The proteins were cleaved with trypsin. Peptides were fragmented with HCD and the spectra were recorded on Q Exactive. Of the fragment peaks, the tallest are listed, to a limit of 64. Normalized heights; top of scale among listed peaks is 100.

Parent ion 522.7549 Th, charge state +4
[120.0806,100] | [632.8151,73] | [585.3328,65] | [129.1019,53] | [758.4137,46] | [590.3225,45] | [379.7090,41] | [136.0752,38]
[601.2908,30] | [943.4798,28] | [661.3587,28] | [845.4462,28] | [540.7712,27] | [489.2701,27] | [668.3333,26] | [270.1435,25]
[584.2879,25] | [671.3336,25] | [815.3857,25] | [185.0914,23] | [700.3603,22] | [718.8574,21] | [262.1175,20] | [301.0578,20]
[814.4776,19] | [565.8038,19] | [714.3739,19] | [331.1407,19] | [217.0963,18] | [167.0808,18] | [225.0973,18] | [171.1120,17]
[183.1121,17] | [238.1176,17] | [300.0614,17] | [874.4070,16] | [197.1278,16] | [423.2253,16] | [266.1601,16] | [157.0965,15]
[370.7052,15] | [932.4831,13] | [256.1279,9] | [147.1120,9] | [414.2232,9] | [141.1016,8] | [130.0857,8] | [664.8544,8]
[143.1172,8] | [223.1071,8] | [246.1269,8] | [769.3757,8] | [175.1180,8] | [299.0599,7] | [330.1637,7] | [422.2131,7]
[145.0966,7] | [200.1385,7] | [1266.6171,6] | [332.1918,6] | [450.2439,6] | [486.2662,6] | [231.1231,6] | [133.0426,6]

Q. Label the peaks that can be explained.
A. y(3) +PVD 330.1637, y(4) +R 486.2662, y(5) +V 585.3328, y(6) +D 700.3603, y(7) +D 815.3857, y(8) +K 943.4798, y(9)^2 +H 540.7712, y(10)^2 +S 584.2879, y(11)^2 +P 632.8151, y(11)^3 422.2131, y(12)^2 +A 668.3333, y(13)^2 +T 718.8574, y(14)^2 +T 769.3757, b(2) +FN 262.1175, b(3)-H2O 331.1407, int(APS-H2O) 238.1176, int(APS) 256.1279, int(TAP) 270.1435, int(PSHK) 450.2439, imm F 120.0806

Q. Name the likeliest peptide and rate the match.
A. FNSTTTTAPSHKDDVRPVD (firm)

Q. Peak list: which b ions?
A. b2.